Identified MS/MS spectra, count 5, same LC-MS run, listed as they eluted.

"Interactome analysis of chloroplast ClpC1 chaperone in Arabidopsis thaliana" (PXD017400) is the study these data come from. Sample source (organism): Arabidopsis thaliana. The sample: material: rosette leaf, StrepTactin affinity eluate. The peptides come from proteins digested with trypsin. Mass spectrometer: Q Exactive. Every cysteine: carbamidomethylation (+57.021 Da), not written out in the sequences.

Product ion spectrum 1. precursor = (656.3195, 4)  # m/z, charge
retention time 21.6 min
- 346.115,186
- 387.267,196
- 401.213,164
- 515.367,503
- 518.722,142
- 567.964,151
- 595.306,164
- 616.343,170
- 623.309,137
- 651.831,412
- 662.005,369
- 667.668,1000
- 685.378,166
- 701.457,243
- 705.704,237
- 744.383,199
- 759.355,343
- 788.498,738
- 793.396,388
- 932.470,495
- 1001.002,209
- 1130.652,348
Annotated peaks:
| m/z | ion |
|---|---|
| 387.267 | y3 +VIR |
| 515.367 | y4 +K |
| 701.457 | y6 +SV |
| 788.498 | y7 +S |
| 1130.652 | y10 +NEV |
| 616.343 | y11++ +T |
| 932.470 | y16++ |
| 1001.002 | y17++ +H |
| 667.668 | y17+++ |
| 793.396 | y20+++ +TYL |
| 595.306 | y20++++ |
| 651.831 | precursor-H2O++++ |
ID: DETYLHTCFSHTNEVSSVKVIR [90%]
Observed mass: 2621.249 Da

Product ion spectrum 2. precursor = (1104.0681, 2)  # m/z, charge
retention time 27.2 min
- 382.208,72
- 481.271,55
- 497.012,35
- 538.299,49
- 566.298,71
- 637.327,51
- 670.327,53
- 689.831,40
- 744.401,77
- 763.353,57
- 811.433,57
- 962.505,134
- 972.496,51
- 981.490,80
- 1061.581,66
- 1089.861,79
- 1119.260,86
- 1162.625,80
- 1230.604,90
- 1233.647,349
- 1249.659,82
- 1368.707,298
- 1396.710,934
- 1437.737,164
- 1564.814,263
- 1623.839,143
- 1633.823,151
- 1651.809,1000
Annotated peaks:
| m/z | ion |
|---|---|
| 811.433 | y9 |
| 1233.647 | b11 |
| 1396.710 | b12 +Y |
| 1564.814 | b14 +PA |
| 1651.809 | b15 +S |
| 981.490 | b18++ +PNV |
| 1633.823 | b15-H2O |
| 972.496 | b18-H2O++ |
| 1368.707 | a12 |
| 1623.839 | a15 |
| 382.208 | int(PNVA) |
ID: IRITGITGYEEYPASPNVAVG [90%]
Observed mass: 2206.122 Da

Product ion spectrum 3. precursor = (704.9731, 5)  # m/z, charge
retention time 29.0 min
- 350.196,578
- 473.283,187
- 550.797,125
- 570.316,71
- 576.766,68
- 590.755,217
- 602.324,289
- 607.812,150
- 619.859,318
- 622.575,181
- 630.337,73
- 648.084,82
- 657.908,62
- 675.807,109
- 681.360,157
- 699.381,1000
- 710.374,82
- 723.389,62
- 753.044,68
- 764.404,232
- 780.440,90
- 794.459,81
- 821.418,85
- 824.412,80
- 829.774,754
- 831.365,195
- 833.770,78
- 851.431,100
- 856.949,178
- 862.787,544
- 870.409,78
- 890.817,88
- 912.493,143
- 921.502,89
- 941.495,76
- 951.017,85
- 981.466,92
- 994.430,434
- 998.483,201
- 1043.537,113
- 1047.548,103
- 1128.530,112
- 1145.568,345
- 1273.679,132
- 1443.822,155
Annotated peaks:
| m/z | ion |
|---|---|
| 473.283 | y4 |
| 602.324 | y5 +E |
| 699.381 | y6 +P |
| 350.196 | y6++ |
| 912.493 | y9 +GGV |
| 1043.537 | y10 +M |
| 831.365 | b9 |
| 994.430 | b10 +Y |
| 590.755 | b11++ +W |
| 675.807 | b13++ +VA |
| 681.360 | y6-H2O |
| 780.440 | y7-H2O |
ID: MGSGKGSPEYWVAVVKPGKILYEMGGVPENIAR isolated at M+1 [90%]
Observed mass: 3519.829 Da (M+1 peak)

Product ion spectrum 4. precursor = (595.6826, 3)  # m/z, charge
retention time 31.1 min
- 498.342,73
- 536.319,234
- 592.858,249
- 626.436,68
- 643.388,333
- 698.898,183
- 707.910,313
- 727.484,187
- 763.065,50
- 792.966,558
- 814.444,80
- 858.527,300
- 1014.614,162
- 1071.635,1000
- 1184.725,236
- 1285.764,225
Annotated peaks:
| m/z | ion |
|---|---|
| 498.342 | y4 |
| 626.436 | y5 +K |
| 727.484 | y6 +T |
| 858.527 | y7 +M |
| 1014.614 | y9 +GV |
| 1071.635 | y10 +G |
| 536.319 | y10++ |
ID: TLGIETVGGVMTKLIPR [90%]
Observed mass: 1784.026 Da

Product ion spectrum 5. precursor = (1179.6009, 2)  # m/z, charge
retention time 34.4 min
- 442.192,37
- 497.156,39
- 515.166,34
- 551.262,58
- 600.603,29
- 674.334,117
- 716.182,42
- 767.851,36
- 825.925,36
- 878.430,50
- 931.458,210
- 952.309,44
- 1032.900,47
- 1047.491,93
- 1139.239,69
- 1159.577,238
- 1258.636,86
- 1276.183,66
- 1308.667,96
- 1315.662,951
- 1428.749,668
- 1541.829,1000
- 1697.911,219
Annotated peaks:
| m/z | ion |
|---|---|
| 674.334 | y5 |
| 931.458 | y8 +TGV |
| 1159.577 | y10 +LD |
| 1258.636 | y11 +V |
| 1315.662 | y12 +G |
| 1428.749 | y13 +I |
| 1541.829 | y14 +I |
| 1697.911 | y16 +GV |
| 442.192 | b5-H2O |
ID: DLGSSSNGVIIGVLDTGVWPESR [90%]
Observed mass: 2357.187 Da